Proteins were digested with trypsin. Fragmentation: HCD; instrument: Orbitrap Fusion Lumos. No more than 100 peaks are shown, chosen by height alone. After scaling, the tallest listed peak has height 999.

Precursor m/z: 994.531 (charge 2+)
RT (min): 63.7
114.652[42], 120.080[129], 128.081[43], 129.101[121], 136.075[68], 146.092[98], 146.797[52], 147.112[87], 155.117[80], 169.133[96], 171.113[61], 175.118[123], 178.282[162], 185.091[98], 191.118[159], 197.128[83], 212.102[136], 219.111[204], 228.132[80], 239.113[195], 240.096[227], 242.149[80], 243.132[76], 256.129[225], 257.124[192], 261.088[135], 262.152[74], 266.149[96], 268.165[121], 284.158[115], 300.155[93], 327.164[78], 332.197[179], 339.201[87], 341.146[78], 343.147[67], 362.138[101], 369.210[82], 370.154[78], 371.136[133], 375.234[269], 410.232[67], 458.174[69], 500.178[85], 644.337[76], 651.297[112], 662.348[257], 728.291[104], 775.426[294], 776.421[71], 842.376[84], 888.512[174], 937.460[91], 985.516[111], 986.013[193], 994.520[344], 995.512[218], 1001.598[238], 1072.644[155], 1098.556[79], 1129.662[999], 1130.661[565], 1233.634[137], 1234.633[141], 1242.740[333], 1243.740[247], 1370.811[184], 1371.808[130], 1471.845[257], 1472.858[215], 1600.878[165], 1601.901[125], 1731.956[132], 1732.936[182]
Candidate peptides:
* QQMETQIGALILATDISR	99%
Monoisotopic mass: 1987.0408 Da
Cleavages seen: 14 of 17
Precursor neutral mass: 1987.047 Da
Residues whose order the peaks leave open: A13-D15
Fragment ions: 175.118 y1; 262.152 y2; 375.234 y3; 662.348 y6; 775.426 y7; 888.512 y8; 1001.598 y9; 1072.644 y10; 1129.662 y11; 1242.740 y12; 1370.811 y13; 1471.845 y14; 1600.878 y15; 1731.956 y16; 257.124 b2; 644.337 y6-18; 239.113 b2-18; 240.096 b2-17; 370.154 b3-18; 371.136 b3-17; 500.178 b4-17; 728.291 b6-18; 842.376 b7-17; 985.516 precursor-18^2; 986.013 precursor-17^2; 994.520 precursor^2; 171.113 internal-IG; 242.149 internal-QI; 261.088 internal-ME; 362.138 internal-MET; 1130.661 y11 13C; 1243.740 y12 13C; 1371.808 y13 13C; 1472.858 y14 13C